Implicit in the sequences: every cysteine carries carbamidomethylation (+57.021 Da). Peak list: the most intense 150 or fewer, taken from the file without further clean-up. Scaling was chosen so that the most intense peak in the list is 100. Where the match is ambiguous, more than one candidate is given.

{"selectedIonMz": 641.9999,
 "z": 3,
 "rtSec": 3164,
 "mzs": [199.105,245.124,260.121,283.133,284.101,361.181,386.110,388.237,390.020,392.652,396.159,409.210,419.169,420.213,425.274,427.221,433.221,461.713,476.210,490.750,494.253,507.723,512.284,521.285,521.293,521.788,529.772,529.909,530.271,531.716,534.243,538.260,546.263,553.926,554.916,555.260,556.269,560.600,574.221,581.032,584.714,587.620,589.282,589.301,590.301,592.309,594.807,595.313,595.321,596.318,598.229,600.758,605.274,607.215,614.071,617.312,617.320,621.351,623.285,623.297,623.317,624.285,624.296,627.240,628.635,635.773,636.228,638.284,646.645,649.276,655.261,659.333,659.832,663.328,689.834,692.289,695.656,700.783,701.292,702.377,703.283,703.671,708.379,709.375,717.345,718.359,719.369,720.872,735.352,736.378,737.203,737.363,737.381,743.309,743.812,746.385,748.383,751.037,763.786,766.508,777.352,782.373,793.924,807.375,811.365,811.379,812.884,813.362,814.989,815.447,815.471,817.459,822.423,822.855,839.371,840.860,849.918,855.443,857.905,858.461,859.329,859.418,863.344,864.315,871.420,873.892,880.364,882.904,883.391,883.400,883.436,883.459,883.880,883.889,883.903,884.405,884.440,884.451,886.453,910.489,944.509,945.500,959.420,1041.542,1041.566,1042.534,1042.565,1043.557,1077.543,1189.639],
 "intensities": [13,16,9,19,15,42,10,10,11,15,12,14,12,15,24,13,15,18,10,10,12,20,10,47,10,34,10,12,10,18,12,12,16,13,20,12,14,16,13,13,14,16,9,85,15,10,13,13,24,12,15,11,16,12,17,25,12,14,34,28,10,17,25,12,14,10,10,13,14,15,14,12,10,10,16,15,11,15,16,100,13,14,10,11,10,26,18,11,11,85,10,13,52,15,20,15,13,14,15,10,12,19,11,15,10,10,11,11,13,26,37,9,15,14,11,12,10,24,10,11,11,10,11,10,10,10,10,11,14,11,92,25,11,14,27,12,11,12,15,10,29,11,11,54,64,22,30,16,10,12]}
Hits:
- AGHGAQTIFPELIIDGER - 0.90
Formula: C85H134N24O27
Calculated mass: 1922.9850 Da
Mass error: -3.7 ppm
Backbone bonds with an ion: 9 of 17
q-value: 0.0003
Organism: Candidatus Lokiarchaeum
Stretches of unproven order: A1-T7, G16-R18
Peak annotations: 702.38: y6; 883.44: b9; 736.38: b8; 589.30: y5; 1041.57: y9; 737.38: b8 isotope; 521.29: y9²⁺; 361.18: y3; 815.47: y7; 623.29: b7; 521.79: y9²⁺ isotope; 1042.57: y9 isotope; 944.51: y8; 718.36: b8-H2O; 719.37: b8-H2O isotope; 624.29: b7 isotope; 546.26: b11-H2O²⁺; 605.27: b7-H2O; 433.22: b9-H2O²⁺; 590.30: y5 isotope; 594.81: y10²⁺; 595.31: y10²⁺ isotope; 512.28: y9-H2O²⁺; 476.21: y4; 490.75: b10²⁺; 708.38: a8

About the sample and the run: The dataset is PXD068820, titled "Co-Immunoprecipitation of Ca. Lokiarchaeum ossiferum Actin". Source species: Candidatus Lokiarchaeum ossiferum. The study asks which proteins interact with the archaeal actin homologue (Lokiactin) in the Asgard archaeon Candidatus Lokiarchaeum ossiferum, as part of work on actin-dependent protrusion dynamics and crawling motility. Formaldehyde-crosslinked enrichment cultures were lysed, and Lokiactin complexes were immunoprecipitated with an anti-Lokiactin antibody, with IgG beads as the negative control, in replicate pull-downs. Sample conditions: material: formaldehyde-crosslinked cell lysate; treatment: IgG beads (control); extract: immunoprecipitation, on-bead digest. Digestion protease: trypsin. MS used: timsTOF HT.